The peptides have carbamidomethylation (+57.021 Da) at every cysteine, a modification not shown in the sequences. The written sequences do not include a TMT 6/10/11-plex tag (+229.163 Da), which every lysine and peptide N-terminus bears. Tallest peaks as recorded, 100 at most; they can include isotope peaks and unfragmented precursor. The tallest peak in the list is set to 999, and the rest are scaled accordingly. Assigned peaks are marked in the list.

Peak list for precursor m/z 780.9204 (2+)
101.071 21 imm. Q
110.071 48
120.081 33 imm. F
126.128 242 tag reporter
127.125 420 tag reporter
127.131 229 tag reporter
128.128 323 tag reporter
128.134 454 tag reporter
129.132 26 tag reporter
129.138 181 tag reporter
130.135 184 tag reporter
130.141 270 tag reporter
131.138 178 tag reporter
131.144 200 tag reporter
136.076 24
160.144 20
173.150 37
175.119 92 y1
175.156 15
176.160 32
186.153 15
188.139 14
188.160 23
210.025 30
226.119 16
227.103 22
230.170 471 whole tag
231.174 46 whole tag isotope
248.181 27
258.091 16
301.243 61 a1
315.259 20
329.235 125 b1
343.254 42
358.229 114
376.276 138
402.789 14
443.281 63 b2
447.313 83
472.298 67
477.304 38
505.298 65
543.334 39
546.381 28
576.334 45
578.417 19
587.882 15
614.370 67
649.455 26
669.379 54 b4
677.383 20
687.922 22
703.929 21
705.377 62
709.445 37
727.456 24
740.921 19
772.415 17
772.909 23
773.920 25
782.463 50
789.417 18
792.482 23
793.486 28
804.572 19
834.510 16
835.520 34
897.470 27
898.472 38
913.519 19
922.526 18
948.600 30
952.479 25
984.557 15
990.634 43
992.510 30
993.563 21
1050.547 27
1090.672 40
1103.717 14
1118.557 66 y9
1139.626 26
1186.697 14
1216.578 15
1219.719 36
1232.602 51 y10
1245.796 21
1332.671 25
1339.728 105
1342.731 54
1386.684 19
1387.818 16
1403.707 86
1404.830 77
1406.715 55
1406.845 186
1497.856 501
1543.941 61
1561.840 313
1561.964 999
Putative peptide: VNPEIFTNNQR [90%]
Mods: only the fixed ones | Molecular formula: C65[13C]4H110N19[15N]O21 | Matched intensity: 45% | Cleavages seen: 4 of 10 | Protein match: Sciellin (SCEL, O95171) | Residues: 494-504 | Taxon: Homo sapiens | Order not shown by the fragments: P3-E4, I5-Q10

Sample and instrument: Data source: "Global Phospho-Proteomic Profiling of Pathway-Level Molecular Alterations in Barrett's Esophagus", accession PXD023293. Origin (species): Homo sapiens. Sample conditions: material: esophageal biopsy; multiplexed: Barrett's esophagus, paired adjacent normal and non-Barrett's control biopsies. Enzymatic digestion was performed using trypsin. The mass spectrometer used for acquisition was Q Exactive HF-X. Charge deconvolution was applied to those fragments whose charge was readable.